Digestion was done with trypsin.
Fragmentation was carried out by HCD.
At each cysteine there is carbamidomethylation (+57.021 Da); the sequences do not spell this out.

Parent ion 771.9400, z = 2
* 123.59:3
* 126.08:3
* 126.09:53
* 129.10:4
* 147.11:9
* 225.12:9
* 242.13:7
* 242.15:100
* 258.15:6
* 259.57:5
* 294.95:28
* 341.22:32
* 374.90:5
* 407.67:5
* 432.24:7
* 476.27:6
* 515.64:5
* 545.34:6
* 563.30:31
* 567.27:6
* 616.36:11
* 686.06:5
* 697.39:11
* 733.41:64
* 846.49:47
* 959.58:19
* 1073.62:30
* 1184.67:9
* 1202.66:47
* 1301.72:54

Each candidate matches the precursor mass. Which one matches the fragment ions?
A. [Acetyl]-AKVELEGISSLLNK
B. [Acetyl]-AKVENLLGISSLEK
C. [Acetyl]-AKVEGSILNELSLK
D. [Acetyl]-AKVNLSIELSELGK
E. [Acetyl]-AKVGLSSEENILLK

Final answer: B, [Acetyl]-AKVENLLGISSLEK. Match counts for b and y ions: 6 for A, 12 for B, 6 for C, 5 for D and 5 for E.

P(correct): 0.98
Fragment ions:
* 129.10 = y1-H2O
* 147.11 = y1
* 225.12 = b2-NH3
* 242.15 = b2
* 258.15 = y2-H2O
* 341.22 = b3
* 476.27 = y4
* 563.30 = y5
* 567.27 = b5-NH3
* 697.39 = b6
* 733.41 = y7
* 846.49 = y8
* 959.58 = y9
* 1073.62 = y10
* 1202.66 = y11
* 1301.72 = y12